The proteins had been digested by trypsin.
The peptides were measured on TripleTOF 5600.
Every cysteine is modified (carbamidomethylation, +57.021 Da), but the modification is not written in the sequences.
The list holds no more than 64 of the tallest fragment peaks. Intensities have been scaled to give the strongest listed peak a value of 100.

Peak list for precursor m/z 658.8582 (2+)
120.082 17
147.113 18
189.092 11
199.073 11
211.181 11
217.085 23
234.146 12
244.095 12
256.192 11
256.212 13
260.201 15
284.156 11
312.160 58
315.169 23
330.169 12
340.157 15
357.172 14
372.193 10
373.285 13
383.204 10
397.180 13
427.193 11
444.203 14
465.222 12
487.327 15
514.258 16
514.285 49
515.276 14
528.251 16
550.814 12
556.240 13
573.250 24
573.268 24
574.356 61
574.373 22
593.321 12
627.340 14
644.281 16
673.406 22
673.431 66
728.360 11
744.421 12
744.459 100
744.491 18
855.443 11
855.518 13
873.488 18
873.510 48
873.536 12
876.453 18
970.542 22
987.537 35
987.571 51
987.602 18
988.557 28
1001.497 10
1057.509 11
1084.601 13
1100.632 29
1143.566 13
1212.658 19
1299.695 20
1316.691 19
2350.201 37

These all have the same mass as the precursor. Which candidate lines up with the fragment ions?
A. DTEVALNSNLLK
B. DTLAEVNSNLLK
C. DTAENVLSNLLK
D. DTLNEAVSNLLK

D. Count the b and y ions that match: 9 for A, 11 for B, 9 for C and 17 for D.

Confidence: 99%
Peak identities:
147.113,y1
260.201,y2
373.285,y3
487.327,y4
574.356,y5
673.431,y6
744.459,y7
873.510,y8
987.537,y9
1100.632,y10
550.814,y10++
217.085,b2
330.169,b3
444.203,b4
573.250,b5
644.281,b6
1057.509,b10
199.073,b2-H2O
312.160,b3-H2O
244.095,internal NE